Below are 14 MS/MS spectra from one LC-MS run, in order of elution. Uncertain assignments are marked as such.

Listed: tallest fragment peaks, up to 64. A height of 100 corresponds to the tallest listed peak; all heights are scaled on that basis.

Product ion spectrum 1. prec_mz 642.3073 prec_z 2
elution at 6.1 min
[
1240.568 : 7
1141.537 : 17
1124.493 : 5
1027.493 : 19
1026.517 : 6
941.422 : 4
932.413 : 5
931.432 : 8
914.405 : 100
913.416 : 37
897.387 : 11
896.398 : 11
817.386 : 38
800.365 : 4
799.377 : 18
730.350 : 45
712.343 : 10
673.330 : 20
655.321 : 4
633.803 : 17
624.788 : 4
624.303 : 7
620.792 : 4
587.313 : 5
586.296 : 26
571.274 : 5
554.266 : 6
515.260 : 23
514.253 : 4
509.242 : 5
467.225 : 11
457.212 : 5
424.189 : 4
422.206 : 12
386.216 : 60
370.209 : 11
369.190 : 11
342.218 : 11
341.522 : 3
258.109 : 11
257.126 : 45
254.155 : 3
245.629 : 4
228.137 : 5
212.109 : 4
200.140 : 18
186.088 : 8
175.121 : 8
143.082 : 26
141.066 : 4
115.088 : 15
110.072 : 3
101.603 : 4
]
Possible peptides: {"AANIN[Ammonia-loss]SGSAEPNR": "75%", "something unlisted": "25%"}
Annotated peaks: 175.121 -> y1+, 386.216 -> y3+, 515.260 -> y4+, 586.296 -> y5+, 673.330 -> y6+, 730.350 -> y7+, 817.386 -> y8+, 914.405 -> y9+, 1027.493 -> y10+, 514.253 -> y10++, 1141.537 -> y11+, 571.274 -> y11++, 143.082 -> b2+, 257.126 -> b3+, 370.209 -> b4+, 467.225 -> b5+, 554.266 -> b6+, 369.190 -> y3-NH3+, 655.321 -> y6-H2O+, 712.343 -> y7-H2O+, 799.377 -> y8-H2O+, 800.365 -> y8-NH3+, 896.398 -> y9-H2O+, 897.387 -> y9-NH3+, 1124.493 -> y11-NH3+, 115.088 -> a2+, 342.218 -> a4+, 633.803 -> precursor-NH3++, 186.088 -> int. AN, 200.140 -> int. NI-CO, 228.137 -> int. NI

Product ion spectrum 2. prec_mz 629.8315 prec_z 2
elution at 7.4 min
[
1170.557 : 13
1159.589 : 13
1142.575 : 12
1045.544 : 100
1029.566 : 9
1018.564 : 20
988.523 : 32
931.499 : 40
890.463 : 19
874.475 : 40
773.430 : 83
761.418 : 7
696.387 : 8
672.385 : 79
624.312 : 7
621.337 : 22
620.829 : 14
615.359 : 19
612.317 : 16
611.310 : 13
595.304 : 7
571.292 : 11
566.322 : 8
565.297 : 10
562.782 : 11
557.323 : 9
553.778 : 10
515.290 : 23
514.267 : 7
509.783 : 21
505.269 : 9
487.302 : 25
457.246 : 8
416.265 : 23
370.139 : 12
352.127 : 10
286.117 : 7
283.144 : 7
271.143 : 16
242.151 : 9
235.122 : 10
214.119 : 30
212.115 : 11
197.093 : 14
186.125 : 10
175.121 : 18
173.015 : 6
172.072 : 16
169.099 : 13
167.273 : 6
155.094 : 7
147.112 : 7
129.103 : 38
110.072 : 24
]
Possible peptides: {"VNGGGTTGQAGALR": "99%"}
Mods: none
Mass error: +4.7 ppm
Annotated peaks: 175.121 -> y1+, 416.265 -> y4+, 487.302 -> y5+, 615.359 -> y6+, 672.385 -> y7+, 773.430 -> y8+, 874.475 -> y9+, 931.499 -> y10+, 988.523 -> y11+, 1045.544 -> y12+, 1159.589 -> y13+, 214.119 -> b2+, 271.143 -> b3+, 457.246 -> y10-H2O++, 514.267 -> y12-H2O++, 1142.575 -> y13-NH3+, 571.292 -> y13-H2O++, 197.093 -> b2-NH3+, 186.125 -> a2+, 620.829 -> precursor-H2O++, 172.072 -> int. NG, 242.151 -> int. GAL, 286.117 -> int. NGGG

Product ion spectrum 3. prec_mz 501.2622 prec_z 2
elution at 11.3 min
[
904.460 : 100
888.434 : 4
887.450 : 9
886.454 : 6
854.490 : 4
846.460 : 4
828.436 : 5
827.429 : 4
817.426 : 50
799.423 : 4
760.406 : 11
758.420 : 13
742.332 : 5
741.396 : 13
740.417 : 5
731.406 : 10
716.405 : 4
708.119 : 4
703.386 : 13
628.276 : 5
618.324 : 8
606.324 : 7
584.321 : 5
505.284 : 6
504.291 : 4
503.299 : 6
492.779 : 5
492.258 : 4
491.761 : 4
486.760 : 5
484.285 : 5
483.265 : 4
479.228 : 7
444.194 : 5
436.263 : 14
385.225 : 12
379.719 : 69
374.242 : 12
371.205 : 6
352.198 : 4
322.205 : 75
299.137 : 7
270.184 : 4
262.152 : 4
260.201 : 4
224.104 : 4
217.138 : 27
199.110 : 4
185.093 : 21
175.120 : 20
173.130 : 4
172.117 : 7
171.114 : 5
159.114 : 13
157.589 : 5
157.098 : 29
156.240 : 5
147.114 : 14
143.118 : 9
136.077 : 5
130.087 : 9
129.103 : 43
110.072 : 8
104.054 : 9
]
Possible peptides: {"PSGGPTMNIK": "99%"}
Mods: none
Mass error: +8.7 ppm
Annotated peaks: 147.114 -> y1+, 260.201 -> y2+, 374.242 -> y3+, 505.284 -> y4+, 606.324 -> y5+, 703.386 -> y6+, 352.198 -> y6++, 760.406 -> y7+, 817.426 -> y8+, 904.460 -> y9+, 185.093 -> b2+, 299.137 -> b4+, 628.276 -> b7+, 742.332 -> b8+, 129.103 -> y1-H2O+, 130.087 -> y1-NH3+, 799.423 -> y8-H2O+, 886.454 -> y9-H2O+, 224.104 -> b3-H2O+, 479.228 -> b6-H2O+, 157.098 -> a2+, 492.258 -> precursor-H2O++, 171.114 -> int. PT-CO, 199.110 -> int. PT, 444.194 -> int. PTMN, 104.054 -> immonium M

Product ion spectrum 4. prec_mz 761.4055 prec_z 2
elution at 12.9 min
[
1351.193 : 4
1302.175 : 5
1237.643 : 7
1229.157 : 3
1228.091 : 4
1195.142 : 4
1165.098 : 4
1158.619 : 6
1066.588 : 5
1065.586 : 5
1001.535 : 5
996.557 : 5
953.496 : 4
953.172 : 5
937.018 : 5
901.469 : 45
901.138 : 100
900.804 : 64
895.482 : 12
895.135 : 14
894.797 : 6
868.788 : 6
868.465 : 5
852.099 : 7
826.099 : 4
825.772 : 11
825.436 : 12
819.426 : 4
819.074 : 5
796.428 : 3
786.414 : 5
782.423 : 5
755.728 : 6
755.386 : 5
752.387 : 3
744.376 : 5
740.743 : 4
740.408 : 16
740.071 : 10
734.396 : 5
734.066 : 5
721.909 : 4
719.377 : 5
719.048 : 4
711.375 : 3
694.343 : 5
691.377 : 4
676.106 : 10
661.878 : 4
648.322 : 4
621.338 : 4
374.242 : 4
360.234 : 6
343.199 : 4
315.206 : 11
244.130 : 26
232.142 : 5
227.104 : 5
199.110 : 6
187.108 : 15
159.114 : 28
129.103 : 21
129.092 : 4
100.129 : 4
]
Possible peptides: {"FEQLLELERMGR picked at isotope +1": "40%", "something unlisted": "60%"}
Annotated peaks: 232.142 -> y2+, 648.322 -> y5+, 1158.619 -> b9+, 744.376 -> y6-NH3+, 752.387 -> precursor-NH3++

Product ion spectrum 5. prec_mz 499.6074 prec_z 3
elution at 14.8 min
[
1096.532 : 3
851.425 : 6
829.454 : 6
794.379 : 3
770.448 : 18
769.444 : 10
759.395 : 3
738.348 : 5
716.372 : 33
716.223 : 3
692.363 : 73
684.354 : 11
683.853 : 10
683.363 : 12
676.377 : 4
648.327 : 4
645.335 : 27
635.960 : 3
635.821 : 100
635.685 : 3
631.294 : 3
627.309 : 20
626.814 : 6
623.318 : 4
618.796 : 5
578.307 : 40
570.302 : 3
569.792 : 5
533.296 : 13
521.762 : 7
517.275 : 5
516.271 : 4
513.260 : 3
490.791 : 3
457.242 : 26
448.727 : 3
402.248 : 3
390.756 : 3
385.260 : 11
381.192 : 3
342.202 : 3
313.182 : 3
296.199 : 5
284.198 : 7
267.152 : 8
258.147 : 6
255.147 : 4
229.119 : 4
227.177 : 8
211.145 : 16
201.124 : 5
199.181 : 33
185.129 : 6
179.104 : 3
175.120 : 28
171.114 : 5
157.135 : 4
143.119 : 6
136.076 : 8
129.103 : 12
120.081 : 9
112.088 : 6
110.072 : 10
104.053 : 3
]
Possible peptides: {"ILDLEHKDW[Oxidation]RR": "75%", "something unlisted": "25%"}
Annotated peaks: 175.120 -> y1+, 533.296 -> y3+, 267.152 -> y3++, 648.327 -> y4+, 457.242 -> y6++, 521.762 -> y7++, 578.307 -> y8++, 635.821 -> y9++, 692.363 -> y10++, 227.177 -> b2+, 342.202 -> b3+, 516.271 -> y3-NH3+, 631.294 -> y4-NH3+, 759.395 -> y5-NH3+, 448.727 -> y6-NH3++, 569.792 -> y8-NH3++, 626.814 -> y9-H2O++, 627.309 -> y9-NH3++, 683.363 -> y10-H2O++, 683.853 -> y10-NH3++, 199.181 -> a2+, 201.124 -> int. LD-CO, 229.119 -> int. LD, 381.192 -> int. HKD, 110.072 -> immonium H, 112.088 -> immonium R-NH3, 684.354 -> y10-NH3++ M+1

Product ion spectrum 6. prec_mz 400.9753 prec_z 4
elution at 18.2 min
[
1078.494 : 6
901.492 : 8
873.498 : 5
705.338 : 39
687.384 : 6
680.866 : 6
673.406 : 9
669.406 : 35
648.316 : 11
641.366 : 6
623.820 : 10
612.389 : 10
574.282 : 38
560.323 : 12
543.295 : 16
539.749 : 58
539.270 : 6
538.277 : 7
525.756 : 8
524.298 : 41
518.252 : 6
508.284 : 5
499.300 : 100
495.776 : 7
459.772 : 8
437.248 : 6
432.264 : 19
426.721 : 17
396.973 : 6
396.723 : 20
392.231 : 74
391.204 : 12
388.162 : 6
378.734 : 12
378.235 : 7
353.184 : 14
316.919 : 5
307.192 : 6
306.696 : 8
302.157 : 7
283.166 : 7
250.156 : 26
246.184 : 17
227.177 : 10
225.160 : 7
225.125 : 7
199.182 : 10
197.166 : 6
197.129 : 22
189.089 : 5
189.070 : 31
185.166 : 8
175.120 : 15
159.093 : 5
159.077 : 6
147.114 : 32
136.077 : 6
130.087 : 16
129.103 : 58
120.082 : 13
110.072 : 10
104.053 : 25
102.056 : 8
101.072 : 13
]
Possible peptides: {"KILVPT[Dehydrated]DASEFSRR": "20%", "KILVPTD[Dehydrated]ASEFSRR": "15%", "something unlisted": "65%"}
The site of the modification is ambiguous.
Annotated peaks (top candidate): 175.120 -> y1+, 283.166 -> y4++, 391.204 -> y6++, 426.721 -> y7++, 525.756 -> y9++, 574.282 -> y10++, 623.820 -> y11++, 225.160 -> b2-NH3+, 396.723 -> precursor-NH3++++, 102.056 -> immonium E, 120.082 -> immonium F, 396.973 -> precursor-NH3++++ M+1

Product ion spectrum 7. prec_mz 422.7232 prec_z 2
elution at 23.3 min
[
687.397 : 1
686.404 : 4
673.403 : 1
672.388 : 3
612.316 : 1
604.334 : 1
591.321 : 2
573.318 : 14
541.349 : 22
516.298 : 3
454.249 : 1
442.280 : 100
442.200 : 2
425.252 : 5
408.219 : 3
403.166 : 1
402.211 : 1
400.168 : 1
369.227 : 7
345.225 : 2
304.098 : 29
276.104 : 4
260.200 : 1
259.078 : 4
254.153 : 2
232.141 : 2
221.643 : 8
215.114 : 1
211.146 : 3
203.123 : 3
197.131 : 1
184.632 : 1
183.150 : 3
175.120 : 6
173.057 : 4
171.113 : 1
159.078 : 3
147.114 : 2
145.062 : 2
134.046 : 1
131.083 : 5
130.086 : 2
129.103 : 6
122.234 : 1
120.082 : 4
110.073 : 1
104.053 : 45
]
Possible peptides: {"DGMVPIGR": "99%"}
Mods: none
Mass error: +5.4 ppm
Annotated peaks: 175.120 -> y1+, 232.141 -> y2+, 345.225 -> y3+, 442.280 -> y4+, 221.643 -> y4++, 541.349 -> y5+, 672.388 -> y6+, 173.057 -> b2+, 304.098 -> b3+, 403.166 -> b4+, 215.114 -> y2-NH3+, 425.252 -> y4-NH3+, 145.062 -> a2+, 276.104 -> a3+, 171.113 -> int. IG, 183.150 -> int. PI-CO, 197.131 -> int. VP, 211.146 -> int. PI, 104.053 -> immonium M

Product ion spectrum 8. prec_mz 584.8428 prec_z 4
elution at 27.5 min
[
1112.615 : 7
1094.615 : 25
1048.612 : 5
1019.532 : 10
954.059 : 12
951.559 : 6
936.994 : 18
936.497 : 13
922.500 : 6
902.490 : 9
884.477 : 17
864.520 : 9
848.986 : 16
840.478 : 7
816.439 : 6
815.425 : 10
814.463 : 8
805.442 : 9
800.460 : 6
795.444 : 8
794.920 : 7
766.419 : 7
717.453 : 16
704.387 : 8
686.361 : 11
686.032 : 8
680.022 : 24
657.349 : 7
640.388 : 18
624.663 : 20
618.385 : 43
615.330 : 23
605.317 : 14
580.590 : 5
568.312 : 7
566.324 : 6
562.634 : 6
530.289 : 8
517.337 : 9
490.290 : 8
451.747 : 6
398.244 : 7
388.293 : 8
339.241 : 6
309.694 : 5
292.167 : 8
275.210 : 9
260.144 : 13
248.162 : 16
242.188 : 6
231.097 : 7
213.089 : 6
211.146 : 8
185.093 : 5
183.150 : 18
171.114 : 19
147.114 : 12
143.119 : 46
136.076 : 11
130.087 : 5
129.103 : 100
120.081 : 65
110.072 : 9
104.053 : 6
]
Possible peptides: unassigned

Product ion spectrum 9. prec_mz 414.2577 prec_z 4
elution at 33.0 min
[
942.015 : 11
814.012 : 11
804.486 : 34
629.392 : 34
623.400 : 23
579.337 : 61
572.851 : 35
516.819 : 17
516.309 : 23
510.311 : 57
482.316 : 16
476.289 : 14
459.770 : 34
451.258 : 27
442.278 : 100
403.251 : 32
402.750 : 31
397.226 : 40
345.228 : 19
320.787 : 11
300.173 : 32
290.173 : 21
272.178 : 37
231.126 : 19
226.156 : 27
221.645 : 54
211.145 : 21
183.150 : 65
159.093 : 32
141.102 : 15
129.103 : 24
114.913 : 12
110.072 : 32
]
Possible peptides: {"PIWLLLNPKHPAVR": "99%"}
Mods: none
Mass error: +8.3 ppm
Annotated peaks: 345.228 -> y3+, 442.278 -> y4+, 221.645 -> y4++, 579.337 -> y5+, 290.173 -> y5++, 804.486 -> y7+, 402.750 -> y7++, 459.770 -> y8++, 516.309 -> y9++, 572.851 -> y10++, 629.392 -> y11++, 211.145 -> b2+, 397.226 -> b3+, 510.311 -> b4+, 623.400 -> b5+, 451.258 -> y8-NH3++, 183.150 -> a2+, 482.316 -> a4+, 226.156 -> int. PK, 272.178 -> int. IW-CO, 300.173 -> int. IW, 110.072 -> immonium H, 159.093 -> immonium W

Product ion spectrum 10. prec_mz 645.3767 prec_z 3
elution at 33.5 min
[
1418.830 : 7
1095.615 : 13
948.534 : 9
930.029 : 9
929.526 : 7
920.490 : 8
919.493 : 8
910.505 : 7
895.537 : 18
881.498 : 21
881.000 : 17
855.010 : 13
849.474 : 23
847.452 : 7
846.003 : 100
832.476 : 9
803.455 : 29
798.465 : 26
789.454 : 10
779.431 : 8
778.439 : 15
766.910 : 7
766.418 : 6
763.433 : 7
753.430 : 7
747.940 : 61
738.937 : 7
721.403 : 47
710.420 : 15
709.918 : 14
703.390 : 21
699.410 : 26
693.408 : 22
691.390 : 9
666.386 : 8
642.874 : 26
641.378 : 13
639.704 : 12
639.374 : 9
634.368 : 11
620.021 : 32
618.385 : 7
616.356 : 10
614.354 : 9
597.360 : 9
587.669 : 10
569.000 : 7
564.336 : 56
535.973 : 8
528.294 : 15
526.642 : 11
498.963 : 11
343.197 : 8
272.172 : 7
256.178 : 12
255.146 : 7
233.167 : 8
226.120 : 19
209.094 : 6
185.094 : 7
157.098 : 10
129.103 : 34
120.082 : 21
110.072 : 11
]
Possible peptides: no peptide assigned

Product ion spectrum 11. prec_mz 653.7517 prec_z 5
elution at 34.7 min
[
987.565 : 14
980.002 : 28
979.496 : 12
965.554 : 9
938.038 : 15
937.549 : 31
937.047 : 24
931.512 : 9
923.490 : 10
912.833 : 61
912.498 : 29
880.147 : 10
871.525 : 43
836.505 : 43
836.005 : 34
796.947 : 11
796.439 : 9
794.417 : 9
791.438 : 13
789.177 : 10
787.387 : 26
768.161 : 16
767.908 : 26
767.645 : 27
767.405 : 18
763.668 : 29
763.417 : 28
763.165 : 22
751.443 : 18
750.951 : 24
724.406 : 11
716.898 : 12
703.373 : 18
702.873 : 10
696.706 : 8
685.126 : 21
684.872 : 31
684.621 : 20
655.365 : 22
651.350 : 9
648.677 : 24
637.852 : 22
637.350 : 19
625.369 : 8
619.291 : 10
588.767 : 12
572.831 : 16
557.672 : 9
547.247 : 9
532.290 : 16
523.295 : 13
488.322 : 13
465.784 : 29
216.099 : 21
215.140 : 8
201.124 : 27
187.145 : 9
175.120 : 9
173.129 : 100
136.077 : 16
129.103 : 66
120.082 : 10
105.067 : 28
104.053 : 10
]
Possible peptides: {"SQSVKPPELVIKPVQNDMEVDIPEFLRR picked at isotope +1": "30%", "SQSVKPPELVIKPVQN[Deamidated]DMEVDIPEFLRR": "30%", "SQSVKPPELVIKPVQ[Deamidated]NDMEVDIPEFLRR": "20%", "something unlisted": "20%"}
Annotated peaks (top candidate): 175.120 -> y1+, 465.784 -> y7++, 523.295 -> y8++, 572.831 -> y9++, 637.350 -> y10++, 702.873 -> y11++, 979.496 -> y16++, 216.099 -> b2+, 724.406 -> b7+, 104.053 -> immonium M, 120.082 -> immonium F, 637.852 -> y10++ M+1, 703.373 -> y11++ M+1, 980.002 -> y16++ M+1

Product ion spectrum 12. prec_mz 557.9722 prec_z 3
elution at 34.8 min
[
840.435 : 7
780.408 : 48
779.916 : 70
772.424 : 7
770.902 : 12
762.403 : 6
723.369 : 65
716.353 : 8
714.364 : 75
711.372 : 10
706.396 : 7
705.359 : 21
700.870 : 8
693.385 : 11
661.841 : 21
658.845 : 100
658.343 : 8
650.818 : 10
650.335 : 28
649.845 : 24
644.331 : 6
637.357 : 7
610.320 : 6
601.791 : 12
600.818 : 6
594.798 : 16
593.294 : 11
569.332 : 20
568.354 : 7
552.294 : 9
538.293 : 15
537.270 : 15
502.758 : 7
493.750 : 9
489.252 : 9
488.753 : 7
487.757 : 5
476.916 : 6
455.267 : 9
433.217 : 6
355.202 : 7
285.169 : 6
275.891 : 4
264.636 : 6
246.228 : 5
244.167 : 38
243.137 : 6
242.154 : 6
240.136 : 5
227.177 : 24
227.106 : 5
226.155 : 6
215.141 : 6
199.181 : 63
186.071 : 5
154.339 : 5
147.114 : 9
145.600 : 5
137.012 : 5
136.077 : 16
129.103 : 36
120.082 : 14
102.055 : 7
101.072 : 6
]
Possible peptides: {"LLEPIEALSVPVEPK with a calcium ion in place of two protons (+37.947 Da) (unlocalised)": "90%"}
Annotated peaks: 147.114 -> y1+, 244.167 -> y2+, 569.332 -> y5+, 285.169 -> y5++, 610.320 -> y11++, 658.845 -> y12++, 723.369 -> y13++, 779.916 -> y14++, 227.177 -> b2+, 129.103 -> y1-H2O+, 226.155 -> y2-H2O+, 355.202 -> y3-H2O+, 649.845 -> y12-H2O++, 650.335 -> y12-NH3++, 714.364 -> y13-H2O++, 770.902 -> y14-H2O++, 199.181 -> a2+, 552.294 -> precursor-NH3+++, 215.141 -> int. LE-CO, 227.106 -> int. EP, 243.137 -> int. LE, 102.055 -> immonium E

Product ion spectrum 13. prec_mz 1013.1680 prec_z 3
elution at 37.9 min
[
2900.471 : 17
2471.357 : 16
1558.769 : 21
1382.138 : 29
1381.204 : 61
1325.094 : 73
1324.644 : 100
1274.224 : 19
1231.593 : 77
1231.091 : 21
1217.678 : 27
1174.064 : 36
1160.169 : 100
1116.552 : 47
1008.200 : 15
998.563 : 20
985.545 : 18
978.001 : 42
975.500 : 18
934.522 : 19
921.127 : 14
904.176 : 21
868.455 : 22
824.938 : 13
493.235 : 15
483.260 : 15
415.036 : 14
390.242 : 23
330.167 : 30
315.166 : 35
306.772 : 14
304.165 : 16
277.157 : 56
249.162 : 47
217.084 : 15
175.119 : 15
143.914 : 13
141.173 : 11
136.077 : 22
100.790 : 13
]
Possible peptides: unknown

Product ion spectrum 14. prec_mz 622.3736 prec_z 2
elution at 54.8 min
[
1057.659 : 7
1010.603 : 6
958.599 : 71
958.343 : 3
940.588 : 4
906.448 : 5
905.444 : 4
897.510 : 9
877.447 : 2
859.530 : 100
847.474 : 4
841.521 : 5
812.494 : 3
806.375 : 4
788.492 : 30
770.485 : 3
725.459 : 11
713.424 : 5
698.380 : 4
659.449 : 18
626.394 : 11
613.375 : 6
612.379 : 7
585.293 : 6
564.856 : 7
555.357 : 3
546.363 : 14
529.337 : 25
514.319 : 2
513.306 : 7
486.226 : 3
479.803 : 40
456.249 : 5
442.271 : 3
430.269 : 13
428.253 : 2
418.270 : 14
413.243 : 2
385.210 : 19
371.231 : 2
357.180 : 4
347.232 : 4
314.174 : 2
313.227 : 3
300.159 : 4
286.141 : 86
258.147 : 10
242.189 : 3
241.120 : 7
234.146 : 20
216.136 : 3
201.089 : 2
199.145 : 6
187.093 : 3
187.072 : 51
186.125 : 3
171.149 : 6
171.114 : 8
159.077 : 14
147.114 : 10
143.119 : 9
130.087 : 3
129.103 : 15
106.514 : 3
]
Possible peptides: {"DAVVAELKAISK": "99%"}
Mods: none
Mass error: +11.5 ppm
Annotated peaks: 147.114 -> y1+, 234.146 -> y2+, 347.232 -> y3+, 418.270 -> y4+, 546.363 -> y5+, 659.449 -> y6+, 788.492 -> y7+, 859.530 -> y8+, 430.269 -> y8++, 958.599 -> y9+, 479.803 -> y9++, 1057.659 -> y10+, 529.337 -> y10++, 564.856 -> y11++, 187.072 -> b2+, 286.141 -> b3+, 385.210 -> b4+, 456.249 -> b5+, 585.293 -> b6+, 698.380 -> b7+, 897.510 -> b9+, 1010.603 -> b10+, 129.103 -> y1-H2O+, 130.087 -> y1-NH3+, 216.136 -> y2-H2O+, 770.485 -> y7-H2O+, 841.521 -> y8-H2O+, 940.588 -> y9-H2O+, 159.077 -> a2+, 258.147 -> a3+, 428.253 -> a5+, 143.119 -> int. AV-CO, 171.114 -> int. AV, 171.149 -> int. VV-CO, 199.145 -> int. VV, 201.089 -> int. AE, 242.189 -> int. LK, 300.159 -> int. VAE, 313.227 -> int. LKA, 314.174 -> int. AEL, 371.231 -> int. ELK, 413.243 -> int. VAEL, 442.271 -> int. AELK

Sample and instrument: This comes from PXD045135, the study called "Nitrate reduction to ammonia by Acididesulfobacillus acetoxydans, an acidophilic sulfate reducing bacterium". Sample: Acididesulfobacillus acetoxydans. Conditions of this sample: strain: DSM 29876; material: cells; medium: anoxic basal medium with glycerol and yeast extract; time: mid-exponential phase; treatment: sulfate as electron acceptor (20 mM sulfate). The peptides come from proteins digested with trypsin. Fragmentation by HCD; spectra measured on Orbitrap Exploris 480.